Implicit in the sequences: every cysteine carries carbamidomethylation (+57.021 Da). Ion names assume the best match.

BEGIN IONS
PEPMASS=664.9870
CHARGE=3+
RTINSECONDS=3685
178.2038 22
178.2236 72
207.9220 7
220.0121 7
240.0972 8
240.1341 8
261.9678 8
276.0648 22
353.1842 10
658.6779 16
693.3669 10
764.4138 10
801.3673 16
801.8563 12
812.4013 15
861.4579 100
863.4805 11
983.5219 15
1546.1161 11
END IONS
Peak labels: 861.4579 y_7 | 276.0648 b_2 | 693.3669 y_5 | 764.4138 y_6
Matches:
  DCLADVDTK[+114.0429]PAYQNLR: 90%
Modified residues: a diglycine remnant of ubiquitin on K9
Elemental formula: C83H133N25O30S
Monoisotopic mass: 1991.9371 Da
Order not fixed by the main ion series: D1-C2, L3-K9, Y12-R16

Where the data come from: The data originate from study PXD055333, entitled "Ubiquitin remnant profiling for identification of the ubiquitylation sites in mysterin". Taxon: Homo sapiens. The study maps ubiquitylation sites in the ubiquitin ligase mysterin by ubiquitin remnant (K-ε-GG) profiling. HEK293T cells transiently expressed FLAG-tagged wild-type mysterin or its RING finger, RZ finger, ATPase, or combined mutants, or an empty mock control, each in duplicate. Sample conditions: strain: HEK293T; material: cells; genotype: mysterin wild type overexpression; extract: K-ε-GG ubiquitin remnant peptide enrichment. Digestion of the proteins employed trypsin. Acquired on Orbitrap Fusion Lumos with HCD.